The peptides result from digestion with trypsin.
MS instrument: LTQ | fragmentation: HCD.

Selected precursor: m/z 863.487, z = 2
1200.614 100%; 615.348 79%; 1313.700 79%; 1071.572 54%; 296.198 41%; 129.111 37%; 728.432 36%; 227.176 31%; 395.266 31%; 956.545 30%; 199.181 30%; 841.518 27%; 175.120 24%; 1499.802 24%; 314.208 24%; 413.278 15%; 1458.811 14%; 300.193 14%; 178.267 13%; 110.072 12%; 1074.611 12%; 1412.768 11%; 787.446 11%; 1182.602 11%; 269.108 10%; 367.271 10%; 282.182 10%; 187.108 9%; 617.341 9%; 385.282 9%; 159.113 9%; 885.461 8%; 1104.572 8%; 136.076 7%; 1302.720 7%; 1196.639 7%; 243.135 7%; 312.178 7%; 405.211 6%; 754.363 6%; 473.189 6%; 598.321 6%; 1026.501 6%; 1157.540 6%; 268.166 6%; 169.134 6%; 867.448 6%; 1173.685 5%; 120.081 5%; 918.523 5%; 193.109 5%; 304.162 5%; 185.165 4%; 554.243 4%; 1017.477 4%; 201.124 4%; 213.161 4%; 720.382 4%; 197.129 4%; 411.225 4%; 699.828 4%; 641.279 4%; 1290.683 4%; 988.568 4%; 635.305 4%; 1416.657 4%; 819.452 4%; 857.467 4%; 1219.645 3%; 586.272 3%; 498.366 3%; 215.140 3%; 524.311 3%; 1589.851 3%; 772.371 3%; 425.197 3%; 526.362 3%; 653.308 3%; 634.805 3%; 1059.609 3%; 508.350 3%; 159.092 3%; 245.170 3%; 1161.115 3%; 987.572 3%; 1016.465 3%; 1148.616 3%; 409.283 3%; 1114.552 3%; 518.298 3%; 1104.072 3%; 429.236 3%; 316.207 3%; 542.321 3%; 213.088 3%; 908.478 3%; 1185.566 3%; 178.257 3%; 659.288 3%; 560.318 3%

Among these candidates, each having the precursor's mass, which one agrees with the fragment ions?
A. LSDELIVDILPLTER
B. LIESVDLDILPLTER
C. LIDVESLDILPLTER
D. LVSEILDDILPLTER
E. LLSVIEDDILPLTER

Option E, LLSVIEDDILPLTER. In terms of matched b and y ions, the counts are 10 for A, 12 for B, 11 for C, 14 for D and 18 for E.

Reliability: 0.99
Fragment ions: 175.120 is y1 +R; 304.162 is y2 +E; 405.211 is y3 +T; 518.298 is y4 +L; 615.348 is y5 +P; 728.432 is y6 +L; 841.518 is y7 +I; 956.545 is y8 +D; 1071.572 is y9 +D; 1200.614 is y10 +E; 1313.700 is y11 +I; 1412.768 is y12 +V; 1499.802 is y13 +S; 227.176 is b2 +LL; 314.208 is b3 +S; 413.278 is b4 +V; 526.362 is b5 +I; 885.461 is b8 +EDD; 598.321 is y5-NH3; 1182.602 is y10-H2O; 296.198 is b3-H2O; 395.266 is b4-H2O; 508.350 is b5-H2O; 867.448 is b8-H2O; 199.181 is a2; 385.282 is a4; 498.366 is a5; 857.467 is a8; 159.113 is int(SV-CO); 185.165 is int(VI-CO); 187.108 is int(SV); 197.129 is int(LT-H2O); 201.124 is int(LS); 213.161 is int(VI); 215.140 is int(LT); 243.135 is int(IE); 282.182 is int(LSV-H2O); 300.193 is int(LSV); 429.236 is int(SVIE); 473.189 is int(IEDD)